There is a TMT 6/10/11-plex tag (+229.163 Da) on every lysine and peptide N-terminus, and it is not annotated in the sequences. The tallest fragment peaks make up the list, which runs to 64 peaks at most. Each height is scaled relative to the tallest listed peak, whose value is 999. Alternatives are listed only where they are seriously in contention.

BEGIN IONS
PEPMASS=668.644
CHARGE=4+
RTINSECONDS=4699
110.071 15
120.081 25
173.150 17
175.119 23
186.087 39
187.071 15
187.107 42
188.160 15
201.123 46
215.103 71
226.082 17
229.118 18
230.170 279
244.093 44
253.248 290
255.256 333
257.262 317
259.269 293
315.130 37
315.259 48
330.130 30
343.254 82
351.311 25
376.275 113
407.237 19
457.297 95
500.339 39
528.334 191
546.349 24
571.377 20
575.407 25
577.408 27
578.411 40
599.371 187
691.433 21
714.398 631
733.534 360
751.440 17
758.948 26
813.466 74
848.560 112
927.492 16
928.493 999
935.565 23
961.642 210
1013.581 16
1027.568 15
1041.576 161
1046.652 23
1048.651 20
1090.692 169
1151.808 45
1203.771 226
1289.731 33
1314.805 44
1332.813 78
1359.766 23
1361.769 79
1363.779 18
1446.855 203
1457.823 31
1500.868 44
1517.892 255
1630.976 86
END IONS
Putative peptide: INAADVDIIANELELDKK [very strong]
Mods: only the fixed ones
Elemental formula: C110[13C]12H206N25[15N]3O37
Monoisotopic mass: 2670.5412 Da
Measured neutral mass: 2670.547 Da
Order taken from the database: none
Peak labels: 928.493 -> b7, 714.398 -> b5, 733.534 -> y2, 230.170 -> intact tag, 1517.892 -> y9, 1203.771 -> y6, 961.642 -> y4, 1446.855 -> y8, 528.334 -> b3, 599.371 -> b4, 1090.692 -> y5, 1041.576 -> b8, 376.275 -> y1, 848.560 -> y3, 457.297 -> b2, 1630.976 -> y10, 343.254 -> b1, 1332.813 -> y7, 813.466 -> b6, 215.103 -> internal-DV, 315.259 -> a1, 201.123 -> internal-DI-CO, 1314.805 -> y7-H2O, 244.093 -> internal-NE, 1500.868 -> y9-NH3, 187.107 -> internal-DV-CO, 500.339 -> a3, 186.087 -> internal-NA, 315.130 -> internal-ANE, 330.130 -> internal-DVD, 571.377 -> a4, 229.118 -> internal-DI, 226.082 -> internal-NE-H2O, 1013.581 -> a8, 187.071 -> internal-AD

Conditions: Sample source (organism): Lathyrus oleraceus subsp. oleraceus. Experimental condition: material: seed protein isolate. Proteins were cut into peptides with trypsin. Instrument for these spectra: Q Exactive.